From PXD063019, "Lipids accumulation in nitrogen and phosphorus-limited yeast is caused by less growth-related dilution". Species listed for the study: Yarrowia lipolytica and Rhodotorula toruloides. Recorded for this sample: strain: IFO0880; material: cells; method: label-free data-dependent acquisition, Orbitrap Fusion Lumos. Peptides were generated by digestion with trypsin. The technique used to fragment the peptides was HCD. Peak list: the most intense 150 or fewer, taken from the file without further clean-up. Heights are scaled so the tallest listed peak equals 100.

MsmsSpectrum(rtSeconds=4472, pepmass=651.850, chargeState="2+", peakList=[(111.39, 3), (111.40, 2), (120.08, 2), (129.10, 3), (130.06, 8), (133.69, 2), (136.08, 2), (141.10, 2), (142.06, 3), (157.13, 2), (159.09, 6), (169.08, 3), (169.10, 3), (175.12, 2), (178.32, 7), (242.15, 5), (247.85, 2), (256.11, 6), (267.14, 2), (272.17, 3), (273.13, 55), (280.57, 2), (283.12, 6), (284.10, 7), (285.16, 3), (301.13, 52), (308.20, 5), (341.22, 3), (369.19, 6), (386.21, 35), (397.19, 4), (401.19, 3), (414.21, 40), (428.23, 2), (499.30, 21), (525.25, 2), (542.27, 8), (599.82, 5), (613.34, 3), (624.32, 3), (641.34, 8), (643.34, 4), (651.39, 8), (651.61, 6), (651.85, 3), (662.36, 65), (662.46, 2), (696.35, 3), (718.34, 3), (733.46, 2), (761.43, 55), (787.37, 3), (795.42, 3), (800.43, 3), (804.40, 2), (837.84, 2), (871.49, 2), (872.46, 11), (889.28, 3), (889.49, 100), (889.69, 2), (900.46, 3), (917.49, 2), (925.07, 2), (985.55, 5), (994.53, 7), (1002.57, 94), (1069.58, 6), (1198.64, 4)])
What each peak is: y1 (175.12), y3 (386.21), y4 (499.30), y5 (662.36), y6 (761.43), y7 (889.49), y8 (1002.57), b2 (301.13), b3 (414.21), b4 (542.27), b5 (641.34), b6 (804.40), b7 (917.49), y3-NH3 (369.19), y7-NH3 (872.46), y8-NH3 (985.55), b2-H2O (283.12), b2-NH3 (284.10), b3-NH3 (397.19), b4-NH3 (525.25), b6-NH3 (787.37), b7-NH3 (900.46), a2 (273.13), precursor-NH3++ (643.34), int LQ (242.15), int LQV (341.22), int WLQ (428.23), Imm-Y (136.08), Imm-W (159.09)
Sequence: NWLQVYLPNR
P(correct): 99%
Calculated mass: 1301.6881 Da | Bonds covered: 7 of 9 | Stretches of unproven order: N1-W2, P8-N9